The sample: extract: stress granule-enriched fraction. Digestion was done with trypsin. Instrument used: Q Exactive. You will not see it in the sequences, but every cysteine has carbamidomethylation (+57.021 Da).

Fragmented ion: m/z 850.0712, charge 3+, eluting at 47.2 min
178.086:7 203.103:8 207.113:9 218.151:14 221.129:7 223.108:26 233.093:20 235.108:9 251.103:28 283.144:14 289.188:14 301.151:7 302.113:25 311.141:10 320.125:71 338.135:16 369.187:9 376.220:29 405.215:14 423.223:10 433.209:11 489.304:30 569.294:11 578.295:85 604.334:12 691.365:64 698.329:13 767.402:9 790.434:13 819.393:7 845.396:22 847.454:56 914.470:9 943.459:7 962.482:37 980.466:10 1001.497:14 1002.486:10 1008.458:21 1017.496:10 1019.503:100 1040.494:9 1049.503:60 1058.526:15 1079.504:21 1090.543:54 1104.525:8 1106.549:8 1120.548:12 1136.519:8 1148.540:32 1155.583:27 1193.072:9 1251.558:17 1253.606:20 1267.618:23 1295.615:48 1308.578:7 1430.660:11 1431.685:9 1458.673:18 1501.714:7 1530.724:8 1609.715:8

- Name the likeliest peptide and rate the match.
  1) YSSLPDRPTMFYAGDGVSDLSAAK: 99%

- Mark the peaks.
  [(207.113, "YA-CO internal"), (218.151, "y(2)"), (223.108, "a(2)"), (233.093, "b(2)-H2O"), (235.108, "YA internal"), (251.103, "b(2)"), (283.144, "FY-CO internal"), (289.188, "y(3)"), (311.141, "FY internal"), (320.125, "b(3)-H2O"), (338.135, "b(3)"), (369.187, "PDR internal"), (376.220, "y(4)"), (433.209, "b(4)-H2O"), (489.304, "y(5)"), (604.334, "y(6)"), (691.365, "y(7)"), (698.329, "PDRPTM internal"), (790.434, "y(8)"), (819.393, "b(7)"), (847.454, "y(9)"), (943.459, "y(18)²⁺"), (962.482, "y(10)"), (1001.497, "y(11)-H2O"), (1002.486, "y(11)-NH3"), (1017.496, "b(9)"), (1019.503, "y(11)"), (1040.494, "y(20)-H2O²⁺"), (1049.503, "y(20)²⁺"), (1090.543, "y(12)"), (1120.548, "a(10)"), (1148.540, "b(10)"), (1193.072, "y(23)²⁺"), (1253.606, "y(13)"), (1267.618, "a(11)"), (1295.615, "b(11)"), (1458.673, "b(12)")]

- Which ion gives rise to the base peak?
  At m/z 1019.503 the ion is y(11), which denotes the last 11 residues (GDGVSDLSAAK), charge 1+.

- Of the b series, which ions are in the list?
  b2, b3, b7, b9, b10, b11 and b12.

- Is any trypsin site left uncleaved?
  Count: 0.

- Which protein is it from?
  Phosphoserine phosphatase (FUG_LOCUS511569, A0A2H3FYT3, Gibberella zeae), residues 172 to 195.